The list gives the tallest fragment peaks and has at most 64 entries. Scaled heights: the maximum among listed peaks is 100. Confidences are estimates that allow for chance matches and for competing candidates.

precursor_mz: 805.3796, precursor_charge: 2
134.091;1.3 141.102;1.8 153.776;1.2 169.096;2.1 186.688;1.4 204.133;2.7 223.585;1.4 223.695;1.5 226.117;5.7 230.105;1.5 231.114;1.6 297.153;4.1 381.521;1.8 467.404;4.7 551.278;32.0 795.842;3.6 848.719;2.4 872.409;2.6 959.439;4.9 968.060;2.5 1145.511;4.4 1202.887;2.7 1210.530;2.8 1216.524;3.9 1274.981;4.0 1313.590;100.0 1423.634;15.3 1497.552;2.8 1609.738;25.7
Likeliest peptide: APQPAGESSSFPSYGK
Certainty: 90%
Theoretical neutral mass: 1608.7420 Da
Precursor error: +1.6 ppm
Intensity explained: 83%
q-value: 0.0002
From protein: Protein PLASTID TRANSCRIPTIONALLY ACTIVE 12, chloroplastic (PTAC12, F4IHY7)
Protein positions: 127-142
Taxon: Arabidopsis thaliana
Neutral mass: 1608.745 Da
Interpreted peaks:
mz,ion
141.10,a2
169.10,b2
204.13,y2
226.12,PQ internal
297.15,b3
551.28,y5
872.41,y8
959.44,y9
1145.51,y11
1313.59,y13
1423.63,y14-H2O
1609.74,parent

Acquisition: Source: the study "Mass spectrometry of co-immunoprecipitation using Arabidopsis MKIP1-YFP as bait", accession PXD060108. Sample organism: Arabidopsis thaliana. Co-immunoprecipitation with anti-YFP beads coupled to shotgun proteomics was used to identify proteins bound to the plastid protein MKIP1 in Arabidopsis lines expressing MKIP1-YFP, with untransformed wild-type (Col-0) plants as controls. Three independent experiments with multiple replicate plants were analysed separately. Experimental condition: strain: Col-0; extract: anti-YFP co-immunoprecipitate. Peptides were generated by digestion with trypsin. Measurements were performed with Q Exactive as the instrument. Fragment m/z values are singly charged equivalents where a charge could be assigned, and as recorded otherwise.